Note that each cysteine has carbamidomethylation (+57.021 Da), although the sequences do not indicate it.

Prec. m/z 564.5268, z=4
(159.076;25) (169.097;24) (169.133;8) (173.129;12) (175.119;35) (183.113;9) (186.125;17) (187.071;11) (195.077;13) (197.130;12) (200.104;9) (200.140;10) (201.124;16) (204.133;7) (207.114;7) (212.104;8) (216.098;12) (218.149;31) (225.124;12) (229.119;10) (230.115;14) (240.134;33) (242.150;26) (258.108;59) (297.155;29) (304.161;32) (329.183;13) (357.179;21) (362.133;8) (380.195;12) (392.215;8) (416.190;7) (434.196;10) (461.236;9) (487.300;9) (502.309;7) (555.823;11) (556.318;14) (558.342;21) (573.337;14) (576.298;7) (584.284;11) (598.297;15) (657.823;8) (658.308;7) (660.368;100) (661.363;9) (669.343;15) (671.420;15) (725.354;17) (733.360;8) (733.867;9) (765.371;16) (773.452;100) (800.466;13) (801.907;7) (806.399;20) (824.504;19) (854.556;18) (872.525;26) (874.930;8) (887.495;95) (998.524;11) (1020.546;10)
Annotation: 218.149 is y2 +AK, 461.236 is y4 +QD, 598.297 is y5 +H, 200.104 is y5^3+, 669.343 is y6 +A, 806.399 is y7 +H, 584.284 is y10^2+ +M[Oxidation]TL, 657.823 is y11^2+ +F, 765.371 is y14^2+ +SGA, 733.360 is y21^3+, 159.076 is b2 +GT, 200.140 is y2-18, 201.124 is y2-17, 240.134 is b3-18
Putative IDs: {"GTVPAQTASGAFM[Oxidation]TLHAHQDAK": "90%"}
Calculated mass: 2254.0801 Da | Error: -0.9 ppm | Share of listed intensity explained: 19% | Backbone bonds with an ion: 10 of 21 | From protein: Copper chaperone PCu(A)C (Rmet_0137, Q1LS53) | Organism: Cupriavidus metallidurans | Observed mass: 2254.078 Da | Stretches of unproven order: V3-A8, S9-A11, M13-L15, Q19-D20, A21-K22
Likely co-fragmented peptide: AGEVISAEVVR/2 at m/z 565.31, with 175.119 is y1, 258.108 is b3, 357.179 is b4, 573.337 is y5, 660.368 is y6, 773.452 is y7, 872.525 is y8

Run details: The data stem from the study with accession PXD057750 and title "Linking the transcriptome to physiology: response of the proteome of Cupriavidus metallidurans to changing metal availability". The sample under study is from Cupriavidus metallidurans CH34. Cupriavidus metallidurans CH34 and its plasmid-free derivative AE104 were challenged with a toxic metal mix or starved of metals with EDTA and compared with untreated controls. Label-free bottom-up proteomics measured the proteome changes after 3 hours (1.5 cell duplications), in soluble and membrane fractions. Experimental condition: medium: Tris-buffered mineral salt medium with sodium gluconate. The protease here was trypsin. The instrument in this experiment was Orbitrap Exploris 480; ions were fragmented by HCD.